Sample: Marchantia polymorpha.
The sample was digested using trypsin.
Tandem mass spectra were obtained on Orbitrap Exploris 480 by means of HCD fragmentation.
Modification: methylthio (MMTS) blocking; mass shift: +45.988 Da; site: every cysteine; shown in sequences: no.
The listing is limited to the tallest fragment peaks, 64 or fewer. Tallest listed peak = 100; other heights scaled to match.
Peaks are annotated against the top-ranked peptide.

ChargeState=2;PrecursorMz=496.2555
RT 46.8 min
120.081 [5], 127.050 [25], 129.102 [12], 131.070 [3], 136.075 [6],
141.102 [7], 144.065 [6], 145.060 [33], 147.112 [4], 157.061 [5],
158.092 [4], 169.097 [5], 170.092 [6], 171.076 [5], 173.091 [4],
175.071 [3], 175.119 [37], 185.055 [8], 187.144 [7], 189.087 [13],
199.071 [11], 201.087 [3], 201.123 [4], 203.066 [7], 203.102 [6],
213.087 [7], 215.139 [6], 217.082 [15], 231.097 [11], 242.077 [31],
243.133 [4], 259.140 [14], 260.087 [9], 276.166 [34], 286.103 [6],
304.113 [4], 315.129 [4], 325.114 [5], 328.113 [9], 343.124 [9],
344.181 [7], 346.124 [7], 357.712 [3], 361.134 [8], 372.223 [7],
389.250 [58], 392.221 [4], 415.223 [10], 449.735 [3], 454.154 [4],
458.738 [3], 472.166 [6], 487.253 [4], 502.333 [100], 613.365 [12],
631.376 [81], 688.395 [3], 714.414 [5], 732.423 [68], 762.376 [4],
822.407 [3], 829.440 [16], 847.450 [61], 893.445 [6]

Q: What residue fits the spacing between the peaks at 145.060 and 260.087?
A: A residue mass of 115.027, that of aspartate (D), matches the observed gap of 115.027.

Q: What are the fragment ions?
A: 127.050 = b2-H2O+; 145.060 = b2+; 158.092 = y1-NH3+; 175.071 = internal SD-CO; 175.119 = y1+; 185.055 = internal SD-H2O; 187.144 = internal LT-CO; 189.087 = internal DT-CO; 199.071 = internal DT-H2O; 203.066 = internal SD; 203.102 = internal TE-CO; 213.087 = internal TE-H2O; 215.139 = internal LT; 217.082 = internal DT; 231.097 = internal TE; 242.077 = b3-H2O+; 243.133 = internal EL; 259.140 = y2-NH3+; 260.087 = b3+; 276.166 = y2+; 286.103 = internal SDT-H2O; 304.113 = internal SDT; 328.113 = internal DTE-H2O; 343.124 = b4-H2O+; 344.181 = internal TEL; 346.124 = internal DTE; 357.712 = y6-H2O++; 361.134 = b4+; 372.223 = y3-NH3+; 389.250 = y3+; 415.223 = y7-H2O++; 458.738 = y8-H2O++; 472.166 = b5-H2O+; 487.253 = p-H2O++; 502.333 = y4+; 613.365 = y5-H2O+; 631.376 = y5+; 714.414 = y6-H2O+; 732.423 = y6+; 829.440 = y7-H2O+; 847.450 = y7+

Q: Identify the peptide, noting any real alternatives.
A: GSDTELLTR (0.99)

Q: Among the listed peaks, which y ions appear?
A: y1, y2, y3, y4, y5, y6 and y7.

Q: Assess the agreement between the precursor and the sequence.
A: Error -1.8 ppm vs. calculated m/z 496.2564.

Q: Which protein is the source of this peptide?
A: Remorin C-terminal domain-containing protein (AXG93_2139s1260, A0A176WLS9), residues 225 to 233 (not unique: other genes encoding it, 1).